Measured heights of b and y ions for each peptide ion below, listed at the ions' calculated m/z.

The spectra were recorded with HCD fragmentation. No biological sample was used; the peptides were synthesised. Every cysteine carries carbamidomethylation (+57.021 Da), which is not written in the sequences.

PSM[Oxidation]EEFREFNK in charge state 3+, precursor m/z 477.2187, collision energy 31
147.113 294 y1
185.092 180 b2
261.156 127 y2
332.127 36 b3
408.224 61 y3
420.722 323 y6 2+
447.195 52 b7 2+
461.170 60 b4
485.243 58 y7 2+
511.716 94 b8 2+
537.267 40 y4
549.764 151 y8 2+
585.250 65 b9 2+
590.213 67 b5
623.282 235 y9 2+
642.272 82 b10 2+
666.798 999 y10 2+
693.368 20 y5
840.436 169 y6
969.479 91 y7
1098.521 152 y8
1169.493 21 b9

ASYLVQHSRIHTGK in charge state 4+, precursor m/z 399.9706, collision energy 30
147.113 264 y1
159.076 263 b2
204.134 177 y2
305.182 277 y3
312.510 19 y8 3+
322.140 19 b3
388.220 103 y10 3+
399.733 301 y7 2+
425.914 111 y11 3+
442.241 85 y4
465.249 50 b12 3+
468.262 494 y8 2+
480.269 123 y12 3+
509.279 125 y13 3+
532.291 453 y9 2+
578.317 40 b10 2+
581.826 999 y10 2+
638.368 894 y11 2+
646.847 26 b11 2+
711.426 40 y6
719.899 34 y12 2+
798.458 161 y7
935.517 203 y8
1063.576 45 y9

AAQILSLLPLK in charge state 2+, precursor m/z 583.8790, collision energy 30
143.081 227 b2
147.113 155 y1
260.197 45 y2
271.140 857 b3
357.250 955 y3
384.224 403 b4
392.271 62 y7 2+
470.334 319 y4
497.308 169 b5
512.842 107 y9 2+
583.418 110 y5
670.450 760 y6
697.424 55 b7
783.534 999 y7
810.508 52 b8
896.618 544 y8
1024.677 107 y9

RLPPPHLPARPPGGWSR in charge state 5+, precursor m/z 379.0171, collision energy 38
175.119 435 y1
184.126 102 b3 2+
232.653 142 b4 2+
262.151 415 y2
270.192 999 b2
367.245 176 b3
448.230 48 y3
492.262 63 y9 2+
540.789 244 y10 2+
541.295 143 y15 3+
561.351 47 b5
562.273 77 y5
597.331 106 y11 2+
659.326 87 y6
698.410 49 b6
756.379 124 y7

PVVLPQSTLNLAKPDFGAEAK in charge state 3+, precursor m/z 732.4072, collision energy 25
147.113 10 y1
197.128 310 b2
218.150 35 y2
296.197 455 b3
347.193 7 y3
409.281 253 b4
417.703 5 y8 2+
418.230 3 y4
475.251 6 y5
481.751 10 y9 2+
506.334 9 b5
573.811 2 y11 2+
622.320 37 y6
630.833 8 y12 2+
687.375 6 y13 2+
721.424 5 b7
737.899 9 y14 2+
781.415 27 y15 2+
787.451 6 b15 2+
822.472 5 b8
834.399 103 y8
845.444 21 y16 2+
893.970 999 y17 2+
935.556 6 b9
950.512 227 y18 2+
962.494 24 y9
989.536 13 b19 2+
1000.047 343 y19 2+
1033.531 29 y10
1049.581 36 y20 2+
1049.599 36 b10
1146.615 9 y11
1162.683 4 b11
1233.720 10 b12
1260.658 14 y12
1373.742 4 y13

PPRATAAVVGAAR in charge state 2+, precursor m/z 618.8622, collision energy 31
175.119 704 y1
351.214 210 b3
460.769 73 b10 2+
496.288 93 b11 2+
521.809 999 y11 2+
570.336 373 y12 2+
665.373 83 b7
714.426 82 y8
764.441 205 b8
815.473 155 y9
863.510 164 b9
886.510 516 y10
920.531 120 b10
991.568 117 b11
1062.605 308 b12

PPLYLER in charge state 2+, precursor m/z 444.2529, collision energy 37
175.119 390 y1
195.113 37 b2
290.658 2 y4 2+
304.162 65 y2
308.197 24 b3
347.200 2 y5 2+
395.727 108 y6 2+
417.246 180 y3
471.260 26 b4
580.309 885 y4
584.344 11 b5
693.393 714 y5
713.387 2 b6
790.446 999 y6

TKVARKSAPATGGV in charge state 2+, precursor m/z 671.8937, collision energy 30
175.108 210 y2
230.150 329 b2
333.177 332 y4
501.267 999 y6
505.809 326 b10 2+
556.333 946 b11 2+
572.304 281 y7
584.844 458 b12 2+
613.354 725 b13 2+
684.452 254 b6
842.521 933 b8
939.573 222 b9
1010.611 460 b10
1014.569 276 y11
1113.637 283 y12

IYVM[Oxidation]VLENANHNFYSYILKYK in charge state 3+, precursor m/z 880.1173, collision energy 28
277.155 880 b2
376.223 182 b3
523.258 137 b4
622.327 156 b5
830.928 150 y13 2+
862.909 123 b14 2+
887.949 404 y14 2+
914.535 191 y7
952.471 406 y15 2+
1009.013 840 y16 2+
1058.547 999 y17 2+
1101.040 200 b18 2+
1132.064 821 y18 2+
1181.599 706 y19 2+
1338.709 162 y10

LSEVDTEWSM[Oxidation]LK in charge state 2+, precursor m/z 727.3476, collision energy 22
147.113 81 y1
201.123 238 b2
260.197 72 y2
330.166 364 b3
407.232 99 y3
429.234 367 b4
455.721 5 y7 2+
494.264 327 y4
513.234 7 y8 2+
544.261 222 b5
562.768 25 y9 2+
627.290 369 y10 2+
645.309 79 b6
670.806 186 y11 2+
680.344 459 y5
774.352 143 b7
809.386 273 y6
910.434 408 y7
960.431 100 b8
1025.461 999 y8
1047.463 33 b9
1124.529 470 y9
1194.498 30 b10
1253.572 213 y10
1307.582 50 b11
1340.604 83 y11

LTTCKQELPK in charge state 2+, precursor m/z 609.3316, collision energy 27
147.113 58 y1
215.139 175 b2
244.166 999 y2
357.250 141 y3
431.210 13 b7 2+
451.742 83 y7 2+
476.217 23 b4
486.292 44 y4
487.752 19 b8 2+
502.266 675 y8 2+
536.279 23 b9 2+
552.790 571 y9 2+
604.312 43 b5
614.351 120 y5
732.371 55 b6
742.446 119 y6
861.413 198 b7
902.476 153 y7
974.498 511 b8
1003.524 343 y8
1104.572 34 y9